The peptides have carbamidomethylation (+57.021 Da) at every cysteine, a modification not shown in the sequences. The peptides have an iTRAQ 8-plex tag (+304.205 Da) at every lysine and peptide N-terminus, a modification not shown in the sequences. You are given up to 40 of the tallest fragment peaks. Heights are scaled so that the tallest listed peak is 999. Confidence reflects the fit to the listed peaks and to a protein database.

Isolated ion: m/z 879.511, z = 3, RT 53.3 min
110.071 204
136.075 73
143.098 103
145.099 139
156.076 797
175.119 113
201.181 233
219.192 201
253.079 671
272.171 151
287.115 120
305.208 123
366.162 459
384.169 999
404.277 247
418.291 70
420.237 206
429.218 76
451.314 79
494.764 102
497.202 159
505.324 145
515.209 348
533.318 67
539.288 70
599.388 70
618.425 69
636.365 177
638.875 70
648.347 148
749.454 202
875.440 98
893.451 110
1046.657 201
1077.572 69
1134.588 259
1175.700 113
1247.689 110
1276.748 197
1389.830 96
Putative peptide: DLDGTSLAGLLTEGTALKPR
Reliability: 99%
Molecular formula: C101[13C]14H198N30[15N]2O37
Monoisotopic mass: 2635.5006 Da
Cleavages seen: 12 of 19
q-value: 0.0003
From protein: Putative arylsulfatase D (C7M84_017042, A0A423SL65)
Location: 113-132
Species: Penaeus vannamei
Observed mass: 2635.511 Da
Order taken from the database: G4-S6, L7-A8, G14-K18
Peak assignments:
110.071 204 unassigned
136.075 73 unassigned
143.098 103 unassigned
145.099 139 unassigned
156.076 797 unassigned
175.119 113 y1
201.181 233 unassigned
219.192 201 unassigned
253.079 671 unassigned
272.171 151 y2
287.115 120 unassigned
305.208 123 unassigned
366.162 459 unassigned
384.169 999 unassigned
404.277 247 unassigned
418.291 70 unassigned
420.237 206 b1
429.218 76 unassigned
451.314 79 unassigned
494.764 102 unassigned
497.202 159 unassigned
505.324 145 a2
515.209 348 unassigned
533.318 67 b2
539.288 70 unassigned
599.388 70 unassigned
618.425 69 unassigned
636.365 177 unassigned
638.875 70 y9^2+
648.347 148 b3
749.454 202 unassigned
875.440 98 b6-18
893.451 110 b6
1046.657 201 y7
1077.572 69 b8
1134.588 259 b9
1175.700 113 y8
1247.689 110 unassigned
1276.748 197 y9
1389.830 96 y10

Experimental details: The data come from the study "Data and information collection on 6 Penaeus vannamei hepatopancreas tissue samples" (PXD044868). Sample origin: Penaeus vannamei. The sample: material: hepatopancreas; treatment: white spot syndrome virus infection; time: 12 h post infection. Peptides were generated by digestion with trypsin. Acquisition instrument: Q Exactive HF.